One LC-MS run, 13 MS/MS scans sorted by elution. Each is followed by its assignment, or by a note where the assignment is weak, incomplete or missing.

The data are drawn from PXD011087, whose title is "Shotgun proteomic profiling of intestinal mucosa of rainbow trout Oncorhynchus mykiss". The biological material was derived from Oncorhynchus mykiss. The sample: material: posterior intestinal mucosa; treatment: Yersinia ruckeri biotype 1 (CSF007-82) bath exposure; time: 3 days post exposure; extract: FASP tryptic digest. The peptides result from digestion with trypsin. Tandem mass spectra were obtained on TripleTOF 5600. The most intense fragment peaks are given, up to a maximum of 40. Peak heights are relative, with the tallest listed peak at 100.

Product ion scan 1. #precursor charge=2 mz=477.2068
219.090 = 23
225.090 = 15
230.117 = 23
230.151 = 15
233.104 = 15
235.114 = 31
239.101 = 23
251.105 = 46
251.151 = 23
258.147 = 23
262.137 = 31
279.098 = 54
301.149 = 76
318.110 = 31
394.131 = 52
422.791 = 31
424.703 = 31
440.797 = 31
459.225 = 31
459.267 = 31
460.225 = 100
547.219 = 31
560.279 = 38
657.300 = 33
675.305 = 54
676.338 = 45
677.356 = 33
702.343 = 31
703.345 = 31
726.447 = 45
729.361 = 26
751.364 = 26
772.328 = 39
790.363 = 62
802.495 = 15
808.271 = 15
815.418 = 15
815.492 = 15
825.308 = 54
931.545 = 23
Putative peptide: no peptide assigned

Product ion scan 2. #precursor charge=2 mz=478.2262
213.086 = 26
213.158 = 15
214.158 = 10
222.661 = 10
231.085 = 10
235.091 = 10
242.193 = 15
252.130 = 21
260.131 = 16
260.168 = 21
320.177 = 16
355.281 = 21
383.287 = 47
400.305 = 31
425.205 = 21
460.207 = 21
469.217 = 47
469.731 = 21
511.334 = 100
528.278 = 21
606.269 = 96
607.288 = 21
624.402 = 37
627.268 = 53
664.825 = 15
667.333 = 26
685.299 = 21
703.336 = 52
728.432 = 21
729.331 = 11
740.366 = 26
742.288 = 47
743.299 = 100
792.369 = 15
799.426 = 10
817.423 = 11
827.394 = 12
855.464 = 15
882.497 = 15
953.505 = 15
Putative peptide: no reliable match

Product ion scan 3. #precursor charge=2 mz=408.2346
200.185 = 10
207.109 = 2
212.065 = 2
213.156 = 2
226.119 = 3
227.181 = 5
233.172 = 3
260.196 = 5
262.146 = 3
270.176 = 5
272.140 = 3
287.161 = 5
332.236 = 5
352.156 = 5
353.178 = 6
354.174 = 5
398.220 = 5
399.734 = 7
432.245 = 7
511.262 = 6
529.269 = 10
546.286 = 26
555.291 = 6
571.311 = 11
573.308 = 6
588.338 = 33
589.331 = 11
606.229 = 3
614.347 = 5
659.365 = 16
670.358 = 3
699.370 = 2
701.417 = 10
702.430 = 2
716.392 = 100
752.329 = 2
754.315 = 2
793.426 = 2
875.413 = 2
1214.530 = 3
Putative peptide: VGINGLDK
Assignment confidence: good
Competing matches: -
Modifications: none
Matched intensity: 48%
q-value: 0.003
Ions assigned: 270.176 = b3, 432.245 = y4, 529.269 = y5-NH3, 546.286 = y5, 659.365 = y6, 699.370 = y7-NH3, 716.392 = y7

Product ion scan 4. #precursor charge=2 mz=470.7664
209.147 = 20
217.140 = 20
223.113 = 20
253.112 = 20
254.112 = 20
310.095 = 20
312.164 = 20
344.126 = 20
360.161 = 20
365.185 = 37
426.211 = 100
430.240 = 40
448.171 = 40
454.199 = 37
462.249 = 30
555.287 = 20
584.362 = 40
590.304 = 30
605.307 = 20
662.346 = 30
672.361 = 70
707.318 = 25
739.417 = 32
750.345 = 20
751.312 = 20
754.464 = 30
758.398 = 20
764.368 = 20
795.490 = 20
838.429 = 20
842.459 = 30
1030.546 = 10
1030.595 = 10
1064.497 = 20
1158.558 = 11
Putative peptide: none found

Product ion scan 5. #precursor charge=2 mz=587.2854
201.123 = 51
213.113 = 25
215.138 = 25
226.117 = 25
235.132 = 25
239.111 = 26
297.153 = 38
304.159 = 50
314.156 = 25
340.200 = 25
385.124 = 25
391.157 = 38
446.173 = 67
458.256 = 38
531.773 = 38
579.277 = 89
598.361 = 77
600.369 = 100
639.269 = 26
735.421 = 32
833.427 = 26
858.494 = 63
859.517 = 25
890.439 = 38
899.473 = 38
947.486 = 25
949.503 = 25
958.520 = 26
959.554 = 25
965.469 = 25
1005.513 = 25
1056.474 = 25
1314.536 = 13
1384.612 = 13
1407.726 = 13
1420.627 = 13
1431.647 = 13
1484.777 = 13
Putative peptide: none found

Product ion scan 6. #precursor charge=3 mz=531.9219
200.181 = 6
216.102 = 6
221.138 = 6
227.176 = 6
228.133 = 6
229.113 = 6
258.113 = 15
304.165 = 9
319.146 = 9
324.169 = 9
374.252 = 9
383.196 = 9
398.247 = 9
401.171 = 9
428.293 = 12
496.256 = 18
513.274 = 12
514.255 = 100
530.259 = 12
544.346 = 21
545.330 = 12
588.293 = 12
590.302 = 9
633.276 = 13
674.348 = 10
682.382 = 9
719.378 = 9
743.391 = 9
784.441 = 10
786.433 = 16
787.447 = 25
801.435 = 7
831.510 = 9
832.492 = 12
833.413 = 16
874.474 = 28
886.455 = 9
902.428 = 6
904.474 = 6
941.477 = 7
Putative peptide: not identified

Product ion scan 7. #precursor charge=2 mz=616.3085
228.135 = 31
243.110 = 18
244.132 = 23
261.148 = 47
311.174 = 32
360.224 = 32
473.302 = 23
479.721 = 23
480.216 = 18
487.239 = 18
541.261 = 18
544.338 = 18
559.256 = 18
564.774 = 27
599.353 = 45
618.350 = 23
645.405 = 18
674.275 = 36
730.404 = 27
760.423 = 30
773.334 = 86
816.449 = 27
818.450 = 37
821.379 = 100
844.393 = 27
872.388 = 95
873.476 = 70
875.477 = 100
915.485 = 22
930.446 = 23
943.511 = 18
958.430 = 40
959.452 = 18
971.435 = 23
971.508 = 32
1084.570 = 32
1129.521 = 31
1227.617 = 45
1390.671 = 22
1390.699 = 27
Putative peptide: KDEDADVVVIE
Assignment confidence: fair
Competing matches: -
Ions assigned: 244.132 = b2, 261.148 = y2, 360.224 = y3, 674.275 = b6, 773.334 = b7, 872.388 = b8, 1084.570 = b10

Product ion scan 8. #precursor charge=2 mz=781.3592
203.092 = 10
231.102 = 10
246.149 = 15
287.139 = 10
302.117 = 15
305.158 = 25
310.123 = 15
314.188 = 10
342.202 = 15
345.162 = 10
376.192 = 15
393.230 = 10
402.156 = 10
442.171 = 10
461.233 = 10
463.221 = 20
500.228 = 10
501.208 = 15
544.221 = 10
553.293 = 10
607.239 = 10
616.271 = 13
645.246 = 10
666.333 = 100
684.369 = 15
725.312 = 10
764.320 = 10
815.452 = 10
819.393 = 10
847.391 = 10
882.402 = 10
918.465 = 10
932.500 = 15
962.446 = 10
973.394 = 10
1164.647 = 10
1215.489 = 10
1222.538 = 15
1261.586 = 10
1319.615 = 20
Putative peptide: no peptide assigned

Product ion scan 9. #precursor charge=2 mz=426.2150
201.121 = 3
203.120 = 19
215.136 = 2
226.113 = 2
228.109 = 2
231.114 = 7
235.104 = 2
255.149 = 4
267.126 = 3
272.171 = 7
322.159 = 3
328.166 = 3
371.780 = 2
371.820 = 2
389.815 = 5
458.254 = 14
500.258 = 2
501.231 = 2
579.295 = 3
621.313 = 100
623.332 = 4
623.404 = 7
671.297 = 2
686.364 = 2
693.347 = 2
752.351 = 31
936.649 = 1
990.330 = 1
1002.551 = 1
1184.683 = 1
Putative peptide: not identified

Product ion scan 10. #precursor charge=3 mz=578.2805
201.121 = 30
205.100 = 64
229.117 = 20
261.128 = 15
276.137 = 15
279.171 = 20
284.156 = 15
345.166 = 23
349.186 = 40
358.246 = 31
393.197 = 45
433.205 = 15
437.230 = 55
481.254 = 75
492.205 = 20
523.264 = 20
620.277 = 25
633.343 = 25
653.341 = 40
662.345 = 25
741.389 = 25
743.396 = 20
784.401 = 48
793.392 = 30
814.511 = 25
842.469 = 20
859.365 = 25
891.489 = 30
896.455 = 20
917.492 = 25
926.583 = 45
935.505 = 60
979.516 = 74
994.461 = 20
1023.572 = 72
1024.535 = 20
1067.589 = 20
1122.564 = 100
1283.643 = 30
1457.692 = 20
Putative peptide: not identified

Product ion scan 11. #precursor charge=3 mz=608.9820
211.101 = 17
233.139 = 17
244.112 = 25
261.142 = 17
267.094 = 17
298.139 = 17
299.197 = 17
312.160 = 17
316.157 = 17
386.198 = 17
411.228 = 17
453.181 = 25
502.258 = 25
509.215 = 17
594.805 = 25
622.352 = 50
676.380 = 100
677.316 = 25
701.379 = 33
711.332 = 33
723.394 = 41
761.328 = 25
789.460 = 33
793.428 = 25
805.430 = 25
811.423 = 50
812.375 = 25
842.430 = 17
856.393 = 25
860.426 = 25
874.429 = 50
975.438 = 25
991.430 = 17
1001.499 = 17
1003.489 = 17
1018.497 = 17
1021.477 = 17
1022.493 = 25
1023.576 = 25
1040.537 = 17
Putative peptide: unknown

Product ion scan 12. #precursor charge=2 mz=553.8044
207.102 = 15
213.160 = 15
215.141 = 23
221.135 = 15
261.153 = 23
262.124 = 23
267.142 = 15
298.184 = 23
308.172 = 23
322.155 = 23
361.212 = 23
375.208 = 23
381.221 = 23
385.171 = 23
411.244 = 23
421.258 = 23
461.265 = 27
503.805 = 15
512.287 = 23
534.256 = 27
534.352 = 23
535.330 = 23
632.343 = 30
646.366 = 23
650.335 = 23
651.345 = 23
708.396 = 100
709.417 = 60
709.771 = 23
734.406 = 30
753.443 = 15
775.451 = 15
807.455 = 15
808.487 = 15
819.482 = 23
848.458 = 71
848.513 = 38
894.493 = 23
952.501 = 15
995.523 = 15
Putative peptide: none found

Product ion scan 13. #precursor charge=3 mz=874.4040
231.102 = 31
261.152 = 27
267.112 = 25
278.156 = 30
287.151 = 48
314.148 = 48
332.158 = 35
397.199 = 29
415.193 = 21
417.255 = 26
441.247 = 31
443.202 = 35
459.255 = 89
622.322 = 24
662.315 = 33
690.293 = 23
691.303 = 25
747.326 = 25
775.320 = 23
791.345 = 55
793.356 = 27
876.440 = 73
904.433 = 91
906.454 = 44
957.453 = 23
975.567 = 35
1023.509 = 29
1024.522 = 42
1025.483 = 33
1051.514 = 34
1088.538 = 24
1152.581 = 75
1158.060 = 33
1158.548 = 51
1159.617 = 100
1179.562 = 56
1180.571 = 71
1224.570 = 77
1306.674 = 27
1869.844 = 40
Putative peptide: no reliable match